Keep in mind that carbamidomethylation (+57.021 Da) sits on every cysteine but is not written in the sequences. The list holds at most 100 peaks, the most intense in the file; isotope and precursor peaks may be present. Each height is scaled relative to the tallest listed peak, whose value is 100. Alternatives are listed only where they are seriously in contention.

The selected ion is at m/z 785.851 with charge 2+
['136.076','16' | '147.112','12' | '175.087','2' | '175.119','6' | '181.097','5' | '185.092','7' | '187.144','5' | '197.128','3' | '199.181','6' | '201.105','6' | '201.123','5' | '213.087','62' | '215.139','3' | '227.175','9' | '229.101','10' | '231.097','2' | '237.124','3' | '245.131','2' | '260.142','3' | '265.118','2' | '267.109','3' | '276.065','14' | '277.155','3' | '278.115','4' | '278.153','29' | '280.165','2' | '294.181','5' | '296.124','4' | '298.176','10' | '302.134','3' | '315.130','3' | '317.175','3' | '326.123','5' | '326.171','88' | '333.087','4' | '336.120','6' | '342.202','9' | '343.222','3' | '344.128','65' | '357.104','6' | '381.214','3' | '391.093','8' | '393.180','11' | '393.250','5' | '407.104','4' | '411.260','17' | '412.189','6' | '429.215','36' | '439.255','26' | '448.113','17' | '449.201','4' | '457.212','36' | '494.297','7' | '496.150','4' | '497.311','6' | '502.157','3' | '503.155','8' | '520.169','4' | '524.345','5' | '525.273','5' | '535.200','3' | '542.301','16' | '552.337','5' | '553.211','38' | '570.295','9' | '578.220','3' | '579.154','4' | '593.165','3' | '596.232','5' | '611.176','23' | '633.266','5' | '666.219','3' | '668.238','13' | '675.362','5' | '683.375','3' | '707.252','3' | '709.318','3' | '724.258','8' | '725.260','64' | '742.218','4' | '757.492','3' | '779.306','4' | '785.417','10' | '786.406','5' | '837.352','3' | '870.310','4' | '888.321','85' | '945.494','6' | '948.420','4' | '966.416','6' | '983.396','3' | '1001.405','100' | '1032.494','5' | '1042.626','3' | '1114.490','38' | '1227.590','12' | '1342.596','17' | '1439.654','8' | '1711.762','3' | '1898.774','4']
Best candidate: MPDLILYGDCDMK, 99%
Modifications: only the fixed ones
Elemental formula: C67H107N15O22S3
Monoisotopic mass: 1569.6877 Da
Intensity explained: 75%
Bond coverage: 12 of 12
Observed mass: 1569.687 Da
Annotated peaks: 1001.41 [y8] | 326.17 [internal PDL] | 888.32 [y7] | 344.13 [b3] | 725.26 [y6] | 213.09 [internal PD] | 553.21 [y4] | 1114.49 [y9] | 429.22 [a4] | 457.21 [b4] | 278.15 [y2] | 439.26 [internal PDLI] | 448.11 [internal GDCD] | 1342.60 [y11] | 136.08 [imm. Y] | 542.30 [a5] | 276.07 [internal DC] | 668.24 [y5] | 147.11 [y1] | 393.18 [y3] | 229.10 [b2] | 570.30 [b5] | 227.18 [internal LI] | 342.20 [internal DLI] | 1439.65 [y12] | 391.09 [internal DCD] | 185.09 [internal PD-CO] | 336.12 [internal YGD] | 199.18 [internal LI-CO] | 201.11 [a2] | 552.34 [internal PDLIL] | 407.10 [internal CDM] | 449.20 [internal LYGD] | 870.31 [y7-H2O] | 333.09 [internal GDC] | 496.15 [internal YGDC] | 707.25 [y6-H2O] | 983.40 [y8-H2O] | 277.16 [internal LY] | 260.14 [y2-H2O] | 683.38 [b6] | 535.20 [y4-H2O]

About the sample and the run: Conditions of this sample: organism: Cuerna striata; material: spermatostyles (pooled from several males); extract: SDS-PAGE gel slice, in-gel tryptic digest; fraction: gel slice 3. Protease used: trypsin. Recorded on Orbitrap Fusion Lumos.